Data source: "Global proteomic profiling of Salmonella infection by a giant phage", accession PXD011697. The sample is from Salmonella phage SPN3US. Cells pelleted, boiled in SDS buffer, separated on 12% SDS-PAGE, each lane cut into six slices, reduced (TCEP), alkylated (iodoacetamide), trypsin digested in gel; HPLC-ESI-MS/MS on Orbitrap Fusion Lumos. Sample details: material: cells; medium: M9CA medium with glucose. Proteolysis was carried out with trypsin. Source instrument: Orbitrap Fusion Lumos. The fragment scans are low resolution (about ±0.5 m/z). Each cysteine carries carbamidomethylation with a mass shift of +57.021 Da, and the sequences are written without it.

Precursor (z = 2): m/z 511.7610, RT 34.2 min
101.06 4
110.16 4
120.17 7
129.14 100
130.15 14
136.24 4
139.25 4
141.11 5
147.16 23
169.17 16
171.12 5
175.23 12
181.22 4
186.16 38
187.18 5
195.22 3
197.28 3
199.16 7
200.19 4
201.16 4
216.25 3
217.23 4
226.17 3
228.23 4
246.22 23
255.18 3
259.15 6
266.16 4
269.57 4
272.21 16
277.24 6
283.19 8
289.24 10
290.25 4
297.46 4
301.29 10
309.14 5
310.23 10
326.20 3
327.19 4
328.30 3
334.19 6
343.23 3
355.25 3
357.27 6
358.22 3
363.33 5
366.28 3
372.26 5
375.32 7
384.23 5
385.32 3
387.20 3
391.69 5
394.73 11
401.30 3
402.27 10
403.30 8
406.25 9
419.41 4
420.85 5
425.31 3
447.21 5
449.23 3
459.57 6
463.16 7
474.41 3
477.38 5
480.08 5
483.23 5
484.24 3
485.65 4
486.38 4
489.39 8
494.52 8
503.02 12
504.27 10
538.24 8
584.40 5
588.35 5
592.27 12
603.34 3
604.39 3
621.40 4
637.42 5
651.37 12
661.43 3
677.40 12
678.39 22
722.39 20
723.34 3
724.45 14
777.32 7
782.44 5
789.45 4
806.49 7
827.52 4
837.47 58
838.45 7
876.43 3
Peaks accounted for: y(1) 147.16, y(2) 246.22, y(3) 375.32, y(4) 504.27, y(5) 651.37, y(6) 722.39, y(7) 837.47, b(2) 186.16, b(3) 301.29, b(4) 372.26, b(7) 777.32, b(8) 876.43, y(1)-18 129.14, y(2)-18 228.23, y(3)-18 357.27, b(2)-17 169.17, b(3)-18 283.19, b(4)-17 355.25, p-18^2 503.02, immonium F 120.17, y(6)+i 723.34, y(7)+i 838.45
Best candidate: GKDAFEEVK [99%]
Modifications: none; Formula: C45H71N11O16; Calculated monoisotopic mass: 1021.5080 Da; Backbone bonds with an ion: 7 of 8; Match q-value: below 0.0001; Neutral mass: 1021.507 Da; Order taken from the database: G1-K2